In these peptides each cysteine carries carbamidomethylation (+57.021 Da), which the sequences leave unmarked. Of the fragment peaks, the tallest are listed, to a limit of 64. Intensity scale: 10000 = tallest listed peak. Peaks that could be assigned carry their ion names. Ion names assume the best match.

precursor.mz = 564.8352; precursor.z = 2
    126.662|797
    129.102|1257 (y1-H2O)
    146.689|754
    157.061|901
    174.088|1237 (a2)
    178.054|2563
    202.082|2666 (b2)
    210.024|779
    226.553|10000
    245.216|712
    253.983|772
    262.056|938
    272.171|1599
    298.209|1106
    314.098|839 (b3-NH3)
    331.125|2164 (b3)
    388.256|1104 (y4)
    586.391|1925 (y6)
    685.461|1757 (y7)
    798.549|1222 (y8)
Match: NSEIVVVAIGK
Estimated probability: 0.99
Alternative assignments: none close
Modifications: none | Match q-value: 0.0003 | Precursor neutral mass: 1127.656 Da

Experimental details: Cleavage enzyme: trypsin. The instrument used was Orbitrap Exploris 480.